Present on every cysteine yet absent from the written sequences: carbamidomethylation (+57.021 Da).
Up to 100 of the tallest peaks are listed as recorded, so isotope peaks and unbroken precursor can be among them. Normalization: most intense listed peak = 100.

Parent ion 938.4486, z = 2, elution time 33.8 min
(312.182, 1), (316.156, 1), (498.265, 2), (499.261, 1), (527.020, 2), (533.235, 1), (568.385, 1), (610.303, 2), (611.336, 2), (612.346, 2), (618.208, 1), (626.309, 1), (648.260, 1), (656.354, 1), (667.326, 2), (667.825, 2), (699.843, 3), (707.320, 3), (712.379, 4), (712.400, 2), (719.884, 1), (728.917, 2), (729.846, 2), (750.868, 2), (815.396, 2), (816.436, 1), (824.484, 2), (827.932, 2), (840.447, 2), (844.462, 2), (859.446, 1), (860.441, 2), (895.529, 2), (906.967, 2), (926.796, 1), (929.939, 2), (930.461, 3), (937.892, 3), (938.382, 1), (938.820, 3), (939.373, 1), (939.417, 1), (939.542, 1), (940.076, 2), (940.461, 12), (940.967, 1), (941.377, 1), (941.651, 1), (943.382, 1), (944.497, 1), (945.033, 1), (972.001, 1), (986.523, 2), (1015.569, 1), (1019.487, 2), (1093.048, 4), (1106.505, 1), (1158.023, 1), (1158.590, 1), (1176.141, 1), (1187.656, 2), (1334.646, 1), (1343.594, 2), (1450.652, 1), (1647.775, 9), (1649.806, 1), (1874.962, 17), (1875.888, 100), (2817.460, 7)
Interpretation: DLSLDDETFQTLWHR
Confidence: high, 90%
Elemental formula: C83H122N22O28 | Share of listed intensity explained: 50% | Cleavages seen: 6 of 14 | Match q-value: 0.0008 | Precursor neutral mass: 1874.883 Da | Order taken from the database: D1-L2, S3-F9, H14-R15
Peak annotations: prec at 1875.888, y(13) at 1647.775, y(5) at 712.379, prec-NH3++ at 929.939, y(13)-H2O++ at 815.396, y(4) at 611.336, y(3) at 498.265, y(6) at 840.447, y(2) at 312.182

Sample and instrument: Sample conditions: organism: Oncorhynchus mykiss. For digestion, trypsin was used. Instrument of acquisition: timsTOF Pro.